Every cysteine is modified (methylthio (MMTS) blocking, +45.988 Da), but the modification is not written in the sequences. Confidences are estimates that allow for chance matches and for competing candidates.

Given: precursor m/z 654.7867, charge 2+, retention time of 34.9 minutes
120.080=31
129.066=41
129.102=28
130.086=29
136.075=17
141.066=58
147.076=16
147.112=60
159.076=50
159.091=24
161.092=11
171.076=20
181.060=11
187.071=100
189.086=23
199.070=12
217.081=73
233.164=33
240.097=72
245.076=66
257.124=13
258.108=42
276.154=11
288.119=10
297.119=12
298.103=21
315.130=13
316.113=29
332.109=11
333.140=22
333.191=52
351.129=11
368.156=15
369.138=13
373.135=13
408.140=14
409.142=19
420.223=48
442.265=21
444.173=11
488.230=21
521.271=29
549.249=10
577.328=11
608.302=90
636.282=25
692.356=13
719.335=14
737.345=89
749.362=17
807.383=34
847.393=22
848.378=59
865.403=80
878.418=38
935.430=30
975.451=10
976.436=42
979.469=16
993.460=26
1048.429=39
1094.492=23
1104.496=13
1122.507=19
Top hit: ADEQQESTSWK (very high)
Modifications: none
Share of listed intensity explained: 68%
Order not shown by the fragments: A1-D2
Ion assignments:
b2: 187.071
y5: 608.302
y6: 737.345
y7: 865.403
internal-ES: 217.081
internal-EQ-H2O: 240.097
internal-DE: 245.076
y1: 147.112
y7-NH3: 848.378
y2: 333.191
a2: 159.076
y3: 420.223
y8-NH3: 976.436
internal-EQ: 258.108
y4: 521.271
y1-NH3: 130.086
b3: 316.113
y1-H2O: 129.102
y8: 993.460
W immonium: 159.091
internal-ST: 189.086
y7-H2O: 847.393
y8-H2O++: 488.230
b3-H2O: 298.103
internal-ST-H2O: 171.076
y9: 1122.507
y6-H2O: 719.335
internal-QQ: 257.124
y9-H2O: 1104.496
internal-DEQ: 373.135
internal-ES-H2O: 199.070
internal-ST-CO: 161.092
b4: 444.173
y8-H2O: 975.451
a3: 288.119

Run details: Organism: Marchantia polymorpha. Proteins were cut into peptides with trypsin. Instrument = Orbitrap Exploris 480; fragmentation = HCD.